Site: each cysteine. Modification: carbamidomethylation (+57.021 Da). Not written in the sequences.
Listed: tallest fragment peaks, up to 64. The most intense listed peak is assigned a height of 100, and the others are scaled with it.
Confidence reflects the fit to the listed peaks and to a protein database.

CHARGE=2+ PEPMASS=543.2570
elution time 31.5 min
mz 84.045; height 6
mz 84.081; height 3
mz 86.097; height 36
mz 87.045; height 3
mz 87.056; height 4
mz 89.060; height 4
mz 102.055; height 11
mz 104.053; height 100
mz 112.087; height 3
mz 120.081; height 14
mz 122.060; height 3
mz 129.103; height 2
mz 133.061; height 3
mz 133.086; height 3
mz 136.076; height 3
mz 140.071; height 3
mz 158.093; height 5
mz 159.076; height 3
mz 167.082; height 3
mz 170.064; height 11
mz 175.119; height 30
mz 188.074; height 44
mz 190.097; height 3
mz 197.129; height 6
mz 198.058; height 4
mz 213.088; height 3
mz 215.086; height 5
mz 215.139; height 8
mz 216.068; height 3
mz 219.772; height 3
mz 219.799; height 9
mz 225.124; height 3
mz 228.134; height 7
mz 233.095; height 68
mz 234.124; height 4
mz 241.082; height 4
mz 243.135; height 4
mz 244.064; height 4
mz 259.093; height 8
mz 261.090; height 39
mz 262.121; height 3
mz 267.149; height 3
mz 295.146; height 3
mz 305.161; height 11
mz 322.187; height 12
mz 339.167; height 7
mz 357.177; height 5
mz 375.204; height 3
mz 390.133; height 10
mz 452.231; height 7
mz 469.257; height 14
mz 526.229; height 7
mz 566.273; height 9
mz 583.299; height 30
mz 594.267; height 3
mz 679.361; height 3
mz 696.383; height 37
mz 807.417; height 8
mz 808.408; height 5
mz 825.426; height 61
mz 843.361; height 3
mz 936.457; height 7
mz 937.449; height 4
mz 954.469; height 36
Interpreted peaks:
84.045,imm E-H2O
86.097,imm L/I
87.056,imm N
102.055,imm E
104.053,imm M
112.087,imm R-NH3
120.081,imm F
158.093,y1-NH3
175.119,y1
215.139,internal-EL-CO
225.124,internal-EL-H2O
228.134,internal-LN
233.095,a2
234.124,internal-NF-CO
241.082,internal-EE-H2O
243.135,internal-EL
259.093,internal-EE
261.090,b2
262.121,internal-NF
267.149,internal-FF-CO
295.146,internal-FF
305.161,y2-NH3
322.187,y2
339.167,internal-ELN-H2O
357.177,internal-ELN
375.204,internal-LNF
390.133,b3
452.231,y3-NH3
469.257,y3
566.273,y4-NH3
583.299,y4
679.361,y5-NH3
696.383,y5
807.417,y6-H2O
825.426,y6
936.457,y7-H2O
937.449,y7-NH3
954.469,y7
Top hit: MEELNFFR (0.99)
Modifications: none
Formula: C49H72N12O14S
Error: -1.6 ppm
Bond coverage: 7 of 7
Protein's organism: Plasmodium falciparum
Neutral mass: 1084.499 Da
Order taken from the database: none

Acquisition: Species of origin: Plasmodium falciparum 3D7. Sample conditions: genotype: episomal PfRbx1-myc expression; treatment: Myc-Trap immunoprecipitation; extract: anti-Myc immunoprecipitate eluate. Protease for the digest: trypsin. How were the spectra acquired? On Q Exactive HF, using HCD.